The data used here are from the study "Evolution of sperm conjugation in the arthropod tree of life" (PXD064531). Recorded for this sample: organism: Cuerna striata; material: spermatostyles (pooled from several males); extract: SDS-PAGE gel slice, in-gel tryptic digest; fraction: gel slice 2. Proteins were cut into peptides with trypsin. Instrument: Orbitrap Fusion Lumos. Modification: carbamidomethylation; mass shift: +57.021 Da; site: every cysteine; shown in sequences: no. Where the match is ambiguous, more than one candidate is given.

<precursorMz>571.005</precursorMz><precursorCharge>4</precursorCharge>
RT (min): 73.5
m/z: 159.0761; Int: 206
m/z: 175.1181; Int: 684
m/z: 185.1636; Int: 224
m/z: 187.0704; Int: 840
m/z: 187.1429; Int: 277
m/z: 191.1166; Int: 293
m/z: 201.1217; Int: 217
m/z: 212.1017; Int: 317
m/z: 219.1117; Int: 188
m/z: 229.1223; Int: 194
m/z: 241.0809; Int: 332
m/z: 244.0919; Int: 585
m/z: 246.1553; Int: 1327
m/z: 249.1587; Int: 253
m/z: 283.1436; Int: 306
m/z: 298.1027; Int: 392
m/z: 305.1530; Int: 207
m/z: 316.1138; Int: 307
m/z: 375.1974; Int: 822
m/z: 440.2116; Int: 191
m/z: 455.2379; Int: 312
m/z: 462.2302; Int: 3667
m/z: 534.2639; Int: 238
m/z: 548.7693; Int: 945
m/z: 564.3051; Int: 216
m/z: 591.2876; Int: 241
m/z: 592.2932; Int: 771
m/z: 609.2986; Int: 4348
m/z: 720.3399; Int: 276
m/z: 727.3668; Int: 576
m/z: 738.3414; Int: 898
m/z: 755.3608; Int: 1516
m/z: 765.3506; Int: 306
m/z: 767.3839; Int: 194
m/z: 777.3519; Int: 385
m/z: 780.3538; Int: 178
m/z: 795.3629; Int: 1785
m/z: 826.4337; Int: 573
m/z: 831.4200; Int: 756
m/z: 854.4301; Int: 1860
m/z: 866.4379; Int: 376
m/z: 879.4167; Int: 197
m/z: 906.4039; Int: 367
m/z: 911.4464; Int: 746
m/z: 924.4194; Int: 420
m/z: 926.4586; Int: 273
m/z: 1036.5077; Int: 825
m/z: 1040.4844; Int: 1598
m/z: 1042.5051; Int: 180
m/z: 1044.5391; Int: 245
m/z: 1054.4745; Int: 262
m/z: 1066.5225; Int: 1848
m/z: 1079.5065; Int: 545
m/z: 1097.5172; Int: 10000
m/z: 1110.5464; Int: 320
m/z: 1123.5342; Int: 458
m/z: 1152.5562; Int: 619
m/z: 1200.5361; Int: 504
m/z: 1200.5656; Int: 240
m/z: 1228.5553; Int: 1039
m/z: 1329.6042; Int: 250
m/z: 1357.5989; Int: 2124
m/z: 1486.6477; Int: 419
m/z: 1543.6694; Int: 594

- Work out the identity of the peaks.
  - int(GE-28), 159.0761
- y1, 175.1181
- int(GE), 187.0704
- a2, 191.1166
- b2, 219.1117
- int(GEG), 244.0919
- y2, 246.1553
- int(EEG-18), 298.1027
- y5^2+, 305.1530
- int(EEG), 316.1138
- y3, 375.1974
- b4, 455.2379
- y4, 462.2302
- a5, 564.3051
- y5-18, 591.2876
- b5, 592.2932
- y5, 609.2986
- y6-18, 720.3399
- a6, 727.3668
- y6, 738.3414
- b6, 755.3608
- y7-18, 777.3519
- y7, 795.3629
- a7, 826.4337
- b7, 854.4301
- y8-18, 906.4039
- b8, 911.4464
- b9, 1040.4844
- b10-18, 1079.5065
- b10, 1097.5172
- a11, 1200.5656
- b11, 1228.5553
- a12, 1329.6042
- b12, 1357.5989
- b13, 1486.6477
- b14, 1543.6694

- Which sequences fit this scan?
    AFVHHYVGEGMEEGEFSEAR (0.99)